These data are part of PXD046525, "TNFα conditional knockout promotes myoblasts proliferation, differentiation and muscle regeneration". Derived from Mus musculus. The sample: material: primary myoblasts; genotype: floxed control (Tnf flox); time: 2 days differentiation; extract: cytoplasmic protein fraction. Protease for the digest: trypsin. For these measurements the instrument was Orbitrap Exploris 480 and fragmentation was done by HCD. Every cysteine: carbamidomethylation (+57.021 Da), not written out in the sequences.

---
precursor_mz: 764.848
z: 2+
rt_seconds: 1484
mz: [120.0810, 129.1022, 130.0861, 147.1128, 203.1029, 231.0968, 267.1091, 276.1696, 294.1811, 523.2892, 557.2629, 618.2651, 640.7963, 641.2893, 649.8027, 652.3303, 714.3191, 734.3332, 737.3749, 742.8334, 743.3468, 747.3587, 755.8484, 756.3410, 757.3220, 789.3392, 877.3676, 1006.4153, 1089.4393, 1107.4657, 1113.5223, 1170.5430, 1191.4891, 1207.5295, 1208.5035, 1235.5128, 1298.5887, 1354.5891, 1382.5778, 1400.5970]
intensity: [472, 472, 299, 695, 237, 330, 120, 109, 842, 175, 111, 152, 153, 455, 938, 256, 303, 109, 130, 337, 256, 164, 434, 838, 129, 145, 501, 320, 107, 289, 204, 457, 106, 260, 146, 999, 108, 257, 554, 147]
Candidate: TEQGPQVDETQFK and a sodium ion in place of a proton (+21.982 Da), position not fixed by the fragments
Certainty: high
From protein: Aldehyde dehydrogenase, mitochondrial (Aldh2, P47738) | Location: 358-370
Labelled peaks: 147.1128 y1 | 294.1811 y2 | 523.2892 y4 | 652.3303 y5 | 789.3392 y6 | 1113.5223 y9 | 557.2629 y9(2+) | 1170.5430 y10 | 1298.5887 y11 | 649.8027 y11(2+) | 714.3191 y12(2+) | 231.0968 b2 | 641.2893 b6 | 877.3676 b8 | 1006.4153 b9 | 1107.4657 b10 | 1235.5128 b11 | 1382.5778 b12 | 129.1022 y1-H2O | 130.0861 y1-NH3 | 276.1696 y2-H2O | 640.7963 y11-H2O(2+) | 1089.4393 b10-H2O | 203.1029 a2 | 1354.5891 a12 | 755.8484 parent-H2O(2+) | 756.3410 parent-NH3(2+) | 120.0810 immonium F